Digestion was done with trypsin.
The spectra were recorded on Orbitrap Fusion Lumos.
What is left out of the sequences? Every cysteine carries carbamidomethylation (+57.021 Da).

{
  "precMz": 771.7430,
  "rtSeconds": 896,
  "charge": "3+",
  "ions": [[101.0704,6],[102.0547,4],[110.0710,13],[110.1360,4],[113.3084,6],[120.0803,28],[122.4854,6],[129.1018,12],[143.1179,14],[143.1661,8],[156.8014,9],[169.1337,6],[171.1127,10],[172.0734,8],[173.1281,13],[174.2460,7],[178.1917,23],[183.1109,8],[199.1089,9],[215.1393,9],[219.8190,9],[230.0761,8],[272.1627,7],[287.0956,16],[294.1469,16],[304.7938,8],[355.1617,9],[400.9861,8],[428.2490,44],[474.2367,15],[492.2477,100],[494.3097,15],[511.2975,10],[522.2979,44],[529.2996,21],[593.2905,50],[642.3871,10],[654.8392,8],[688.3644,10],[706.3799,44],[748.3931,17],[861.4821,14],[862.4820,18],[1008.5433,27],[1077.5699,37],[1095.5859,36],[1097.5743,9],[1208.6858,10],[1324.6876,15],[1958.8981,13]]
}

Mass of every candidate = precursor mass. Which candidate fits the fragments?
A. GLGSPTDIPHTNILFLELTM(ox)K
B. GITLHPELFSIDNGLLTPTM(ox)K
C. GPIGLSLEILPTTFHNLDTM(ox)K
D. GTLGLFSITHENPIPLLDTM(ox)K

Select B (GITLHPELFSIDNGLLTPTM(ox)K). b and y ions matched: 2 for A, 12 for B, 1 for C and 3 for D.

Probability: 0.99
Fragment annotation: 492.2477: y4, 593.2905: y5, 428.2490: y4-64, 706.3799: y6, 522.2979: b5, 1077.5699: b10-18, 1095.5859: b10, 120.0803: Imm-F, 1008.5433: b9, 529.2996: y5-64, 748.3931: b7, 287.0956: internal DNG, 294.1469: y2, 494.3097: a5, 474.2367: y4-18, 143.1179: a2, 861.4821: b8, 110.0710: Imm-H, 129.1018: y1-18, 688.3644: y6-18, 1208.6858: b11, 171.1127: b2, 215.1393: internal IT, 199.1089: internal TP, 230.0761: internal DN, 172.0734: internal NG, 272.1627: b3, 102.0547: Imm-E